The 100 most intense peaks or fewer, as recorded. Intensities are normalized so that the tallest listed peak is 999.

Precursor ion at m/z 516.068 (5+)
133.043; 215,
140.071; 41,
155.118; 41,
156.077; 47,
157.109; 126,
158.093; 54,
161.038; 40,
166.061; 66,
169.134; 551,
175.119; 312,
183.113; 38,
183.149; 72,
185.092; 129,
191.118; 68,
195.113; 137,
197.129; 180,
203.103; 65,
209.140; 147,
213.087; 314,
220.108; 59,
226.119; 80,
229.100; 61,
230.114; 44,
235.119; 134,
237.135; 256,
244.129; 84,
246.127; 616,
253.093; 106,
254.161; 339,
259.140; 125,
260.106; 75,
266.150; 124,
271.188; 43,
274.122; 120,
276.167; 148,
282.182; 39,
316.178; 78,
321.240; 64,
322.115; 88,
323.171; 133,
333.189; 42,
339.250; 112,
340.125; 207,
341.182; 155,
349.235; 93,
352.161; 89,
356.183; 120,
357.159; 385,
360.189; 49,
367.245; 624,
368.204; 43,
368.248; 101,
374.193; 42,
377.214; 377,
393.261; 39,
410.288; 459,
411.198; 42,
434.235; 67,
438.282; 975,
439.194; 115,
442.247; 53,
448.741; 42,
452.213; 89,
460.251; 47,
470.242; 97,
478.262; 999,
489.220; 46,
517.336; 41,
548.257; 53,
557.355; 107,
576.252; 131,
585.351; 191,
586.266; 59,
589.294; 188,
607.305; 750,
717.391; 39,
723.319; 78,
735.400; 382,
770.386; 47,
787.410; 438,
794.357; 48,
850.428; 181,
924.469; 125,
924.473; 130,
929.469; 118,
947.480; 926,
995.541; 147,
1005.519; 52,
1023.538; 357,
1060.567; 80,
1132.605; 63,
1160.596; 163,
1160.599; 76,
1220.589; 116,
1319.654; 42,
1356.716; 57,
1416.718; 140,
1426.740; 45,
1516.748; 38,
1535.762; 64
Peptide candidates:
1. RPIAFSDHVHPVC[Carbamidomethyl]LPDKETTTR 99%
Monoisotopic mass: 2575.2965 Da | Intensity explained: 85% | Bond coverage: 19 of 21 | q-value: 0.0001 | Protein: Prothrombin (F2, F7BFJ1) | Residues: 470-491 | Order not shown by the fragments: R1-P2, S6-D7
Peak labels: [(133.04, "imm. C(cam)"), (157.11, "y1-H2O"), (158.09, "y1-NH3"), (169.13, "internal PV-CO"), (175.12, "y1"), (185.09, "internal PD-CO"), (197.13, "internal PV"), (203.10, "internal TT"), (213.09, "internal PD"), (235.12, "internal HP"), (237.14, "b2-NH3"), (244.13, "internal DK"), (246.13, "internal C[Carbamidomethyl]L-CO"), (253.09, "internal DH"), (254.16, "b2"), (259.14, "y2-NH3"), (260.11, "internal VC[Carbamidomethyl]"), (274.12, "internal C[Carbamidomethyl]L"), (276.17, "y2"), (282.18, "internal PIA"), (322.12, "internal SDH-H2O"), (339.25, "a3"), (340.13, "internal SDH"), (341.18, "internal PDK"), (349.24, "b3-H2O"), (352.16, "internal DHV"), (357.16, "internal PVC[Carbamidomethyl]"), (360.19, "y3-NH3"), (367.25, "b3"), (368.20, "y6++"), (368.25, "b3 isotope"), (374.19, "internal HVH"), (377.21, "y3"), (410.29, "a4"), (438.28, "b4"), (439.19, "internal SDHV"), (460.25, "y4-H2O"), (470.24, "internal PVC[Carbamidomethyl]L"), (478.26, "y4"), (489.22, "internal DHVH"), (557.36, "a5"), (585.35, "b5"), (589.29, "y5-H2O"), (607.31, "y5"), (717.39, "y6-H2O"), (735.40, "y6"), (770.39, "b7-NH3"), (787.41, "b7"), (850.43, "y7"), (924.47, "b8"), (929.47, "y8-H2O"), (947.48, "y8"), (995.54, "a9"), (1005.52, "b9-H2O"), (1023.54, "b9"), (1060.57, "y9"), (1132.61, "a10"), (1160.60, "b10"), (1220.59, "y10"), (1319.65, "y11"), (1356.72, "b12"), (1416.72, "y12"), (1516.75, "b13"), (1535.76, "y13-H2O")]

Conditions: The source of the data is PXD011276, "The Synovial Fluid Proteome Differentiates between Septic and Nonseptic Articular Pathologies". The biological material was derived from Equus caballus. Synovial fluid treated with hyaluronidase, low-abundance proteins enriched with ProteoMiner beads, on-bead trypsin digestion with RapiGest; nano-LC C18 2 h gradient, Q Exactive HF positive DDA top12 HCD; Progenesis QI label-free quantification. Conditions of this sample: material: synovial fluid; health: healthy; collection: post mortem, abattoir; extract: ProteoMiner low-abundance protein enrichment, on-bead tryptic digest. The proteins had been digested by trypsin.